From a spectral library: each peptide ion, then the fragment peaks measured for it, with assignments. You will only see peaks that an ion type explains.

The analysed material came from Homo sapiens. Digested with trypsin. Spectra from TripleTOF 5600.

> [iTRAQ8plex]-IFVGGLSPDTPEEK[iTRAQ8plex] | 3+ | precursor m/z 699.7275
185.09 20 int. SP
199.11 17 int. TP
213.09 56 int. PD
217.08 14 int. DT
227.11 24 int. PE
296.12 9 int. PDT-H2O
305.21 25 intact tag
314.14 34 int. PDT
356.15 13 int. PEE
390.30 11 a1
418.30 100 b1
451.32 48 y1
537.37 19 a2
560.30 15 y7++
562.35 12 y2-H2O
565.36 63 b2
580.36 41 y2
664.44 36 b3
691.40 12 y3-H2O
709.41 23 y3
721.45 13 b4
778.48 73 b5
806.45 23 y4
863.57 15 a6
891.56 35 b6
960.58 14 b7-H2O
978.60 38 b7
1022.53 9 y6
1119.59 22 y7
1190.67 6 b9
Match confidence: 0.99

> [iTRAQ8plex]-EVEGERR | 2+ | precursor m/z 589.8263
158.09 1 y1-NH3
175.12 30 y1
331.22 4 y2
434.25 13 b1
517.29 2 y4
580.83 5 p-H2O++
581.32 15 p-NH3++
662.37 3 b3
848.44 3 b5
1178.64 100 p
Match confidence: 0.90